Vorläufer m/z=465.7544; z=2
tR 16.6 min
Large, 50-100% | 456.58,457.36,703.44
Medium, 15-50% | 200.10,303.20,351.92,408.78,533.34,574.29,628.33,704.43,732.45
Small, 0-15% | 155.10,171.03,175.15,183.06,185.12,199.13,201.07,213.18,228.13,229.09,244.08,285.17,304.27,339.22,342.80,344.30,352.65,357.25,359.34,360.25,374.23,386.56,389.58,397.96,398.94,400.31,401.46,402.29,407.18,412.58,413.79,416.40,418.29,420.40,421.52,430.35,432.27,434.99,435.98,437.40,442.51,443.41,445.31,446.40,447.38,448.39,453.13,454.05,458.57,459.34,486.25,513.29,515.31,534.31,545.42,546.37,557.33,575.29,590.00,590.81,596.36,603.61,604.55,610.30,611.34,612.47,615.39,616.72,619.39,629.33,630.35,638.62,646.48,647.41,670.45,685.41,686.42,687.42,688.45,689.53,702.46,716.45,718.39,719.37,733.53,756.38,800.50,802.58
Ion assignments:
703.44,y_6
456.58,precursor-H2O++
303.20,y_2
628.33,b_6
200.10,a_2
704.43,y_6 M+1
533.34,y_4
408.78,y_7++
228.13,b_2
646.48,y_5
285.17,b_3
418.29,y_3
611.34,b_6-NH3
175.15,y_1
534.31,y_4 M+1
756.38,b_7
685.41,y_6-H2O
515.31,y_4-H2O
610.30,b_6-H2O
513.29,b_5
612.47,b_6-NH3 M+1
Ranked matches:
#1 NIGLDDKR, 99%
Mods: none
Theoretical neutral mass: 929.4930 Da
Error: +1.3 ppm
Cleavages seen: 7 of 7
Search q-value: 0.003
Residues the ladder does not order: none

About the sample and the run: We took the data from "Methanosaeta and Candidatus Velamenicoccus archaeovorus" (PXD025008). Sample details: run type: fraction series; organism: Methanosaeta and Candidatus Velamenicoccus archaeovorus (enrichment culture); material: cells; medium: methanogenic medium with limonene as carbon source; fraction: gel slice 10. Cleavage enzyme: trypsin. The measurements used LTQ Orbitrap Velos as the mass spectrometer and CID for fragmentation. Fragment m/z values are accurate only to about 0.5.